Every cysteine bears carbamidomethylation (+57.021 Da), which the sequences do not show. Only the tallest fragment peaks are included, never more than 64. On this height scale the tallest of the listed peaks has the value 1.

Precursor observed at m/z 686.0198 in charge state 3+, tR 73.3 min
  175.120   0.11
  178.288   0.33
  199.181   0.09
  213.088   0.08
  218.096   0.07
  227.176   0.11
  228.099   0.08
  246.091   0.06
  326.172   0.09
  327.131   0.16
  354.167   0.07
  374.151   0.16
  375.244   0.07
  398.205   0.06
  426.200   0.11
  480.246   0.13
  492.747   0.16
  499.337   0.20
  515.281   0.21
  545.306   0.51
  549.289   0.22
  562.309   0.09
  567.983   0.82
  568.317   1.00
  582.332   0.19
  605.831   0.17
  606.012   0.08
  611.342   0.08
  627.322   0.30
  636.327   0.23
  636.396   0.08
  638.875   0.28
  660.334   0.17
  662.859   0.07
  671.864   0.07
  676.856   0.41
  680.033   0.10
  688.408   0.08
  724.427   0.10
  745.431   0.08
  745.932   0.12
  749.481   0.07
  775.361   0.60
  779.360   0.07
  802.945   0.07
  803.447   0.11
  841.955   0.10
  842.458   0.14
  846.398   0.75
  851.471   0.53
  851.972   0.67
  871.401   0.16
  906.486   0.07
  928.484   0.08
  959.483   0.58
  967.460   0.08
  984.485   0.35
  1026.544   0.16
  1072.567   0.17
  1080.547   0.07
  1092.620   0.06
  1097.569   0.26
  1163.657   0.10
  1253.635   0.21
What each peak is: [(175.12, "y1"), (545.31, "y5"), (660.33, "y6"), (775.36, "y7"), (846.40, "y8"), (959.48, "y9"), (480.25, "y9^2+"), (1072.57, "y10"), (841.96, "y16^2+"), (246.09, "b2"), (374.15, "b3"), (871.40, "b8"), (984.49, "b9"), (1097.57, "b10"), (967.46, "b9-NH3"), (1080.55, "b10-NH3"), (218.10, "a2"), (611.34, "internal PGETLL"), (842.46, "y16^2+ iso1")]
Best match: NMQPGETLLIIADDPATTR - confident
PTMs: none | Elemental formula: C87H146N24O31S | Precursor error: +3.4 ppm | Cleavages seen: 10 of 18 | Taxon: Escherichia coli

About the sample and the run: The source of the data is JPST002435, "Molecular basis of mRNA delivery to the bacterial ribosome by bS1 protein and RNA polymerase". The origin of the sample is Escherichia coli. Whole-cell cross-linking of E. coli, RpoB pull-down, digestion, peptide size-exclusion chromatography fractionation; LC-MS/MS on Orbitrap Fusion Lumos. The sample: fraction: peptide SEC fraction 8. Protease for the digest: trypsin. How were the spectra acquired? On Orbitrap Fusion Lumos, using HCD.